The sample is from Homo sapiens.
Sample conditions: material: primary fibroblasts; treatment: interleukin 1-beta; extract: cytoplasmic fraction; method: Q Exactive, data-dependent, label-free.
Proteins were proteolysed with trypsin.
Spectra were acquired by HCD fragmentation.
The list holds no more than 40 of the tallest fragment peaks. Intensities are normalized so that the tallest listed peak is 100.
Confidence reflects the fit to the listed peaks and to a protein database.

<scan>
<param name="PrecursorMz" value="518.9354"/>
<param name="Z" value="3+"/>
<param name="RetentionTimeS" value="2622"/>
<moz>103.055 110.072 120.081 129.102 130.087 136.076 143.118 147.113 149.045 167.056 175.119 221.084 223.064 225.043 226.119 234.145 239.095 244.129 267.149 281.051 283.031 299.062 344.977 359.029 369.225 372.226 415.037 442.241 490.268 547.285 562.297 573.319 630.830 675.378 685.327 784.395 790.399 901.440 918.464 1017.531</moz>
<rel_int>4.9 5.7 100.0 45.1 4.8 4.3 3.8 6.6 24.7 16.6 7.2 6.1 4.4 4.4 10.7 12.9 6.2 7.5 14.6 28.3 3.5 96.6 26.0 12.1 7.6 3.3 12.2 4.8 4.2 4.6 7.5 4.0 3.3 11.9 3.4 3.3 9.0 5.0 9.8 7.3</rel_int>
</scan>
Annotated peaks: {"y1+ +K": 147.113, "y2+ +S": 234.145, "y5+ +GRD": 562.297, "y6+ +L": 675.378, "y7+ +D": 790.399, "y8+ +Q": 918.464, "y9+ +V": 1017.531, "y10++ +K": 573.319, "y11++ +D": 630.830, "y1-H2O+": 129.102, "y1-NH3+": 130.087, "y8-NH3+": 901.440, "a2+": 267.149, "internal-DLGR": 442.241, "internal-FDKV": 490.268, "F immonium": 120.081}
Top hit: FFDKVQDLGRDSK
Confidence in the match: 99%
Modified residues: none
Elemental formula: C69H107N19O22
Monoisotopic mass: 1553.7838 Da
Explained intensity: 45%
Cleavages seen: 9 of 12
Taxon: Homo sapiens
Measured neutral mass: 1553.784 Da